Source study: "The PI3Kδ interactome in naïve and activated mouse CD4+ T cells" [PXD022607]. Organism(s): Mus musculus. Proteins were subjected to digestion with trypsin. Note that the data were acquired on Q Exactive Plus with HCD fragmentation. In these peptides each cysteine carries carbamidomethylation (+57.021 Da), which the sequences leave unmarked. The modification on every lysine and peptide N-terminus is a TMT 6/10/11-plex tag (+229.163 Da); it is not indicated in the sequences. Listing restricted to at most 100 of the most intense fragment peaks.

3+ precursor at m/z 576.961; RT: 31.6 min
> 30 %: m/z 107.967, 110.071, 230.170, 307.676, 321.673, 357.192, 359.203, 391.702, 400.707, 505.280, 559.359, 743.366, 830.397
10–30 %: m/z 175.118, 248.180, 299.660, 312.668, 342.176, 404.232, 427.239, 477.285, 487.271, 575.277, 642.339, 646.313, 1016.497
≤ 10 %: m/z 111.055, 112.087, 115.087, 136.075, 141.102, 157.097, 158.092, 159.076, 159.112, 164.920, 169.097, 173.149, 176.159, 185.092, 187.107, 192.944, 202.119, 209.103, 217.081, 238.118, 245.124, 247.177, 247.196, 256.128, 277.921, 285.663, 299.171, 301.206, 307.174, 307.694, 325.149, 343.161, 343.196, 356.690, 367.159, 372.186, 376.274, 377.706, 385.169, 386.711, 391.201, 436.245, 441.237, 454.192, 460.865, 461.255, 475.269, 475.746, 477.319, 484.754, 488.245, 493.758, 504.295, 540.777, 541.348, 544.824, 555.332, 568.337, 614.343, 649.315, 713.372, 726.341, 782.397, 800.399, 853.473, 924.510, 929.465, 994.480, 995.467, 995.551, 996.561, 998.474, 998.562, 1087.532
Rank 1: SSTHASVSPASEPSR (0.99)
Molecular formula: C68[13C]4H118N21[15N]O27 | Explained intensity: 70% | Bond coverage: 12 of 14 | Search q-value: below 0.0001 | Observed mass: 1727.861 Da | Stretches of unproven order: S1-S2, P13-S14
Assigned peaks:
321.673  b4(2+)
110.071  immonium H
391.702  b6-18(2+)
505.280  b3
743.366  y7
400.707  b6(2+)
357.192  b5(2+)
359.203  y3
230.170  cleaved tag
830.397  y8
175.118  y1
342.176  y3-17
575.277  y5
642.339  b4
312.668  b4-18(2+)
646.313  y6
1016.497  y10
487.271  b3-18
477.285  a3
404.232  b2
484.754  b8-18(2+)
441.237  b7-18(2+)
256.128  int SPA
929.465  y9
159.076  int AS
185.092  int SP
614.343  a4
141.102  int PA-28
169.097  int PA
372.186  y7(2+)
713.372  b5
157.097  int SP-28
1087.532  y11
493.758  b8(2+)
245.124  y2-17
385.169  int PASE
159.112  int SV-28
209.103  int HA
782.397  b6-18
112.087  immonium R-17
187.107  int SV
158.092  y1-17
726.341  y7-17
488.245  y4
238.118  int SPA-18
217.081  int SE
343.161  int SPAS